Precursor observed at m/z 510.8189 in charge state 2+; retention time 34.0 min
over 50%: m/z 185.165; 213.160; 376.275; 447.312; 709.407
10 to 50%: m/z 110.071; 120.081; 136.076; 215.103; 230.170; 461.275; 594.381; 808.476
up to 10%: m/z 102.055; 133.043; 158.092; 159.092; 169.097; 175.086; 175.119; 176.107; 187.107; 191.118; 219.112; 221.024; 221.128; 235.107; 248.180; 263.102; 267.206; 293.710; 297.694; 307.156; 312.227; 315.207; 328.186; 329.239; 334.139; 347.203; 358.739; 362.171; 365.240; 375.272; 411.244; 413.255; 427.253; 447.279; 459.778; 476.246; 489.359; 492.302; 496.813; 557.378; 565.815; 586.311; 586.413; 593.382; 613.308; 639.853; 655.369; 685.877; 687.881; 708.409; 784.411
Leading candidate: VLVDFAK[+229.1629]
Assignment confidence: 99%
Formula: C46[13C]4H82N9[15N]O12; Backbone bonds with an ion: 5 of 6; Protein match: Large ribosomal subunit protein uL10 (rplJ, A0ABX6NLF8); Position in protein: 93-99; Protein's organism: Oceanidesulfovibrio marinus; Precursor neutral mass: 1019.623 Da
Fragment annotation:
* 376.28 = y1+
* 447.31 = y2+
* 594.38 = y3+
* 709.41 = y4+
* 808.48 = y5+
* 213.16 = b2+
* 312.23 = b3+
* 427.25 = b4+
* 185.17 = a2+
* 187.11 = internal VD-CO
* 191.12 = internal FA-CO
* 215.10 = internal VD
* 219.11 = internal FA
* 235.11 = internal DF-CO
* 263.10 = internal DF
* 328.19 = internal LVD
* 334.14 = internal DFA
* 362.17 = internal VDF
* 120.08 = immonium F
* 230.17 = tag ion

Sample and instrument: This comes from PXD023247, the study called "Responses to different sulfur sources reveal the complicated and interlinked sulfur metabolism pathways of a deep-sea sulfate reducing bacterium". Species: Oceanidesulfovibrio marinus. Conditions of this sample: run type: fraction series; strain: CS1; material: cells. Digestion: trypsin. Fragmentation: HCD; instrument: Q Exactive Plus.